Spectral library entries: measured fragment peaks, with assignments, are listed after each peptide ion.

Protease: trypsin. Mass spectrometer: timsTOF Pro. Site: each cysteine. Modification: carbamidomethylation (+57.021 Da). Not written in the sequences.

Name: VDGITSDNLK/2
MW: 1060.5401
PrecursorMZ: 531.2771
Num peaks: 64
215.099 6 b2
260.193 6 y2
272.122 11 b3
286.101 8 internal TSD-H2O
289.111 3
304.115 6 internal TSD
317.110 8 internal SDN
339.202 15
343.159 4 internal DNL
357.216 13 y3-NH3
359.158 4
367.163 3
373.131 5
374.240 17 y3
387.185 6 internal DGIT
387.196 3
390.167 11
400.146 4
400.186 6
401.129 4
411.190 3
418.156 22 internal TSDN
418.172 3
429.192 5
446.186 9
456.208 7
468.245 3 b5-H2O
472.240 7 y4-NH3
482.222 5
486.223 9
489.267 26 y4
496.207 10
503.245 17
513.231 4
514.216 9
529.223 6
541.260 7
543.235 7
547.236 7
559.270 15 y5-NH3
571.232 9
576.297 37 y5
576.312 6
576.328 4
587.259 6
588.256 8
606.279 3
614.306 4
656.321 3
659.337 5 y6-H2O
660.316 18 y6-NH3
668.250 3
670.299 3 b7-H2O
677.344 100 y6
684.320 8
701.341 3
703.284 7
771.357 3
790.430 9 y7
798.354 6
829.442 4 y8-H2O
847.453 42 y8
944.458 18 y9-H2O
962.479 41 y9
Confidence: very strong

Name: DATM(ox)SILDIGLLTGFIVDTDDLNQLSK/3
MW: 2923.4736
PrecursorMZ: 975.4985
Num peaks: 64
278.146 7
417.142 7 b4-H2O
457.285 7
470.219 8
475.284 17 y4
504.172 25 b5-H2O
522.182 18 b5
532.314 7
561.333 8
589.329 28 y5
599.253 12
607.269 7
615.305 8 y11-H2O++
617.260 30 b6-H2O
624.308 7 y11++
625.392 8
632.320 12
635.270 19 b6
668.362 7
674.424 6
702.413 32 y6
709.429 8
730.342 7 b7-H2O
748.350 26 b7
765.447 12
769.898 11
783.902 13
802.328 8
817.439 23 y7
824.915 8
833.417 10 y15++
839.444 6
839.940 8
860.435 8
863.378 35 b8
930.528 9
931.545 7
932.466 33 y8
946.504 8 y17++
948.467 7
958.450 36 b9-H2O
966.495 14 y18-NH3++
1030.564 11
1033.509 62 y9
1034.483 13
1130.530 14 y10-H2O
1146.569 45 b11
1148.538 100 y10
1148.579 18
1213.649 9
1230.623 10
1231.653 13 a12
1247.607 96 y11
1259.656 54 b12
1342.686 46 b13-H2O
1360.703 64 b13
1378.732 14
1380.704 24
1399.708 80 b14-H2O
1564.786 23 b15
1778.915 20 y16
1950.015 10
2062.120 15 y19
2290.218 24 y21
Confidence: very strong

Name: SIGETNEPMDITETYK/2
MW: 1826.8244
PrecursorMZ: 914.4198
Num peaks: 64
287.130 4
288.116 3 internal GET
327.992 3
359.192 4 a4
370.170 5
387.186 13 b4
422.229 4
470.222 7 b5-H2O
488.235 4 b5
513.190 4
519.290 7
522.219 3
530.263 3
531.204 9
540.239 4
540.264 6 y4
567.240 3
569.246 4
574.274 4
585.254 13 b6-NH3
602.282 7 b6
632.302 3
633.297 4
641.298 3
641.316 11 y5
644.259 6
686.293 6
695.285 14
712.836 4
713.314 10 b7-H2O
714.293 8 b7-NH3
731.319 33 b7
754.396 8 y6
787.344 8
805.359 3 y14-H2O++
806.343 3
806.370 3
808.898 3
814.360 7 y14++
842.415 8
853.902 3
869.339 3
870.422 10
904.843 3
907.421 10
929.447 3
956.473 8
1022.446 3
1023.455 3
1097.514 92 y9
1097.576 3
1341.599 6
1441.650 18 y12
1441.668 8
1552.683 5 y13-H2O
1569.683 6
1773.767 5
1785.680 22
1792.788 7
1809.726 10
1809.821 16
1827.718 9
1827.841 100
1828.923 13
Confidence: very strong

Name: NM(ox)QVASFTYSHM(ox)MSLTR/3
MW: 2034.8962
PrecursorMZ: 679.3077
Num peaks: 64
262.082 15 b2
361.151 21
385.154 9
386.204 9 internal QVAS
390.140 12 b3
416.256 15
461.180 11
464.235 11
504.294 9
542.254 9
571.260 15 y9++
579.347 10
595.290 10
607.322 21 y5
612.325 13
613.609 11
616.372 10
621.781 20 y10++
628.281 14
630.964 15
652.632 19
663.318 23
690.359 26 y6-CH4SO
717.425 63
718.305 12
738.830 28 y12++
754.330 17
754.356 21 y6
762.350 11
774.432 14
779.333 14
784.432 9
823.884 37 y14++
827.419 23 y7-CH4SO
830.504 29
887.917 10 y15++
891.413 26 y7
894.380 15
914.448 47 y8-CH4SO
978.444 29 y8
1016.571 19
1043.619 18
1078.517 13
1126.623 19
1141.515 12 y9
1144.621 21
1178.567 22
1251.588 18
1322.654 11
1339.662 29
1340.742 27
1356.698 100
1389.623 55 y11
1412.664 40 y12-CH4SO
1439.633 17
1476.654 58 y12
1483.696 47 y13-CH4SO
1529.689 25 y13-H2O
1547.687 87 y13
1581.758 33
1583.791 21
1693.810 21
1756.801 24 y15-H2O
1954.873 29
Confidence: strong